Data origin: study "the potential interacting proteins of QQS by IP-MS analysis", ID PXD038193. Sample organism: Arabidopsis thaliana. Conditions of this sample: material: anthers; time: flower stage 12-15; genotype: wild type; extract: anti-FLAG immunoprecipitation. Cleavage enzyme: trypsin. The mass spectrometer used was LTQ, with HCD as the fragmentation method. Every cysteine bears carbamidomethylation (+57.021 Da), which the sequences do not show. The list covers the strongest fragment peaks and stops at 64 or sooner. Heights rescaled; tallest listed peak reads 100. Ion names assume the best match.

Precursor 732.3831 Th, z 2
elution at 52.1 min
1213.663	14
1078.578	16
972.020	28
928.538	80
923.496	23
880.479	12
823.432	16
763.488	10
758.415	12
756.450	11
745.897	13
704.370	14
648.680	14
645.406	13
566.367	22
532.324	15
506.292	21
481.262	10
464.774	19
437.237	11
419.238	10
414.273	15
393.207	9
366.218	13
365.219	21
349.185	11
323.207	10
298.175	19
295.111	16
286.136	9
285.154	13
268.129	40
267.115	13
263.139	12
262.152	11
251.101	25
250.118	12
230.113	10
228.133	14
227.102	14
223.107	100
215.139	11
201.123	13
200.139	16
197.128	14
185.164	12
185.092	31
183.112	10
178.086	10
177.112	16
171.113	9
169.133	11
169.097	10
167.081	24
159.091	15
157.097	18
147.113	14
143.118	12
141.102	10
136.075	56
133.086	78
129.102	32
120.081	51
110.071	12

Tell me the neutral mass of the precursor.
From (m/z − 1.00728) × 2 we get 1462.752 Da.

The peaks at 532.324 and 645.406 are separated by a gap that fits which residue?
Delta = 113.082; match: leucine or isoleucine (L/I) (residue mass 113.084).

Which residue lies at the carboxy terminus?
F, phenylalanine.

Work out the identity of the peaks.
223.107 [a2]; 928.538 [y7]; 136.075 [imm(Y)]; 120.081 [imm(F)]; 268.129 [int PST-18]; 251.101 [b2]; 506.292 [y8-18^2+]; 464.774 [y7^2+]; 159.091 [imm(W)]; 532.324 [y4]; 1213.663 [y10]; 645.406 [y5]; 263.139 [y2]; 419.238 [y3]; 286.136 [int PST]

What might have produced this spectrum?
YSPSTPWIIRPF
How sure: 90%
Other possibilities: none

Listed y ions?
y2, y3, y4, y5, y7 and y10.